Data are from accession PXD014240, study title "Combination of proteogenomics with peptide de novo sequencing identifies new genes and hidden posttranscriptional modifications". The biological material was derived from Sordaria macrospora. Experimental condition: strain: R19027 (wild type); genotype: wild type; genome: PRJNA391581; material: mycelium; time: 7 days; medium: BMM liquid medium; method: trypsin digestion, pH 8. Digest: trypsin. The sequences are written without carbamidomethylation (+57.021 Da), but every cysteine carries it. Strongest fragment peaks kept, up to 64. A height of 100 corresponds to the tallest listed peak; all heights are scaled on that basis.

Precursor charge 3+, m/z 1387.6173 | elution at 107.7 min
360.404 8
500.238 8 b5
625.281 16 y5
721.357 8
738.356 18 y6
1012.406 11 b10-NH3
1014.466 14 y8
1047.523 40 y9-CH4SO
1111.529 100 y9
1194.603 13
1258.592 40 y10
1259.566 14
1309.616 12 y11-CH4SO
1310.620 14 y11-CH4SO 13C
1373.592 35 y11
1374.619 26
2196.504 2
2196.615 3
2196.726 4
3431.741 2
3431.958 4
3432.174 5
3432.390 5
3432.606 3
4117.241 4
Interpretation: SLGQNPSESELQDM[+15.9949]INEVDADNNGTIDFPEFLTMM[+15.9949]AR
Reliability: very low, 30%
Competing matches: SLGQNPSESELQDM[+15.9949]INEVDADNNGTIDFPEFLTM[+15.9949]MAR - very low, 30%; anything else - low, 40%
Precursor neutral mass: 4159.830 Da